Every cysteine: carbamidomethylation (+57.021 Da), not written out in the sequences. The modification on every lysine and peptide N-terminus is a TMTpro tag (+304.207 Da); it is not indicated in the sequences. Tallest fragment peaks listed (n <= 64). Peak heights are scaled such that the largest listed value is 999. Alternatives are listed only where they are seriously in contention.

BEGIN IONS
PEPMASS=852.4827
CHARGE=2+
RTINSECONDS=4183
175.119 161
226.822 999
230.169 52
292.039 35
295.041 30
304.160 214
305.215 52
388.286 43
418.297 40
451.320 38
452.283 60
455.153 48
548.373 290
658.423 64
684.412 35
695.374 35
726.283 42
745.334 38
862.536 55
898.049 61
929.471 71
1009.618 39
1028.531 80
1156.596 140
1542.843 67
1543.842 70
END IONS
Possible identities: {"FGEGFSVQPK": "99%"}
Elemental formula: C67[13C]14H124N14[15N]4O21
Calculated mass: 1702.9540 Da
Precursor error: -1.8 ppm
Intensity explained: 31%
Cleavages seen: 7 of 9
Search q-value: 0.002
Protein match: Peptidase C1A papain C-terminal domain-containing protein (Bd3474, Q6MHR6)
Location: 28-37
Precursor neutral mass: 1702.951 Da
Identified fragments: 451.32 y1 | 548.37 y2 | 862.54 y5 | 452.28 b1 | 695.37 b4 | 929.47 b6 | 1028.53 b7 | 1156.60 b8 | 658.42 y3-H2O | 305.22 cleaved tag

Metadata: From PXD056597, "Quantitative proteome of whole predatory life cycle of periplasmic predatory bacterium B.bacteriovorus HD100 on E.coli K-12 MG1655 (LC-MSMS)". Taxonomy: Bdellovibrio bacteriovorus HD100. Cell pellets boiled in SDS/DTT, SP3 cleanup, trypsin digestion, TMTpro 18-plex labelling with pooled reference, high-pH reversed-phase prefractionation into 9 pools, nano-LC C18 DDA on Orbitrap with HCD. Experimental condition: strain: HD100 and K-12 MG1655; material: cell pellet; genotype: wild type; medium: Ca/HEPES buffer. The sample was digested using trypsin. The instrument in this experiment was Orbitrap Fusion Lumos.